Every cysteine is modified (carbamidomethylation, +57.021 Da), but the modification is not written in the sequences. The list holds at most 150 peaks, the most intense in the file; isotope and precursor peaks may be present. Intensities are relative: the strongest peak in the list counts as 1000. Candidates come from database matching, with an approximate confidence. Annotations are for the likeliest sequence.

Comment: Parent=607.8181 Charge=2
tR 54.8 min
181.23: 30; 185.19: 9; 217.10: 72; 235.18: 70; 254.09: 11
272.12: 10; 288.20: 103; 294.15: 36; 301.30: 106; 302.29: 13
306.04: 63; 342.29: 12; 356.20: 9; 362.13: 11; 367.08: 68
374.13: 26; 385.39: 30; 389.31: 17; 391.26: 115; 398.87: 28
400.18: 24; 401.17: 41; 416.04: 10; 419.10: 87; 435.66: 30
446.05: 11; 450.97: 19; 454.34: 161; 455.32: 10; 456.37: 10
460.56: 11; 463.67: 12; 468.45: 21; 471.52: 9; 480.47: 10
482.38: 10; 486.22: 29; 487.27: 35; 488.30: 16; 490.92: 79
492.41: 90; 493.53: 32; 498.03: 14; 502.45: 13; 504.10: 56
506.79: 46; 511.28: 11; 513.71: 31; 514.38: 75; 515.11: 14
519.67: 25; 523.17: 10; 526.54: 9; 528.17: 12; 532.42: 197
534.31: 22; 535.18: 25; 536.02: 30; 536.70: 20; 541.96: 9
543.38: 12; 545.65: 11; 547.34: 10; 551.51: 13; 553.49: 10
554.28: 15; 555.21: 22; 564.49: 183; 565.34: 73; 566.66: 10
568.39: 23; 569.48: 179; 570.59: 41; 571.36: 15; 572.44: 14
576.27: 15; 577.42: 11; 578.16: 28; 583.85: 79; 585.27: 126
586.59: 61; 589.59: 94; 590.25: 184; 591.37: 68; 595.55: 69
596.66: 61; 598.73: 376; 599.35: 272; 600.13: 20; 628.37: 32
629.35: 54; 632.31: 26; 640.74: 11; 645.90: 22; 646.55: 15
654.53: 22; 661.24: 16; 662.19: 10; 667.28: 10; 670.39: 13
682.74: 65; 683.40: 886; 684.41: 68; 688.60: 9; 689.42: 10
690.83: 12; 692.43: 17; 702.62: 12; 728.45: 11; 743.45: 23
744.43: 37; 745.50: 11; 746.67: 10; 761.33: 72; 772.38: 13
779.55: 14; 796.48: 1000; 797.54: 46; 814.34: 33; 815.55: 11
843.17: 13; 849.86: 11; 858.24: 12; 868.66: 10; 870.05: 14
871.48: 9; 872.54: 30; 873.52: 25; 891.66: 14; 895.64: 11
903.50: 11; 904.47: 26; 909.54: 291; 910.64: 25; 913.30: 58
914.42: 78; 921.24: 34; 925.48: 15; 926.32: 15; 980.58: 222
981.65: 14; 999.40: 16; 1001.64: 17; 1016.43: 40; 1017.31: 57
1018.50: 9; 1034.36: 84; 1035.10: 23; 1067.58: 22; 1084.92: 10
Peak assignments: 796.48 y6, 683.40 y5, 598.73 p-H2O(2+), 909.54 y7, 980.58 y8, 532.42 b5, 569.48 y4, 454.34 y3, 391.26 a4, 288.20 b3-H2O, 419.10 b4, 514.38 b5-H2O, 217.10 b2-H2O, 235.18 b2, 684.41 y5 iso1, 629.35 b6-NH3, 797.54 y6 iso1, 570.59 y4 iso1, 744.43 b7-NH3, 628.37 b6-H2O, 181.23 y1, 904.47 b8-NH3, 910.64 y7 iso1, 743.45 b7-H2O, 1067.58 y9, 981.65 y8 iso1, 745.50 b7-NH3 iso1, 455.32 y3 iso1
Top hit: FSALLNDCIR(+6)
P(correct): 99%
Chemical formula: C46[13C]6H85N15O16S
Error: -0.3 ppm
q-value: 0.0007

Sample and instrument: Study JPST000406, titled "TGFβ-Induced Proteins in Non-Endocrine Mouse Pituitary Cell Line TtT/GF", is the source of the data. The sample material stems from Mus musculus. Sample conditions: strain: TtT/GF; material: cultured cells; silac mix: vehicle (light) and SB431542 TGFβ receptor I inhibitor (heavy); fraction: fraction 9. The enzyme used for digestion was trypsin. The instrument was LTQ Orbitrap. Fragment tolerance: 0.5 m/z.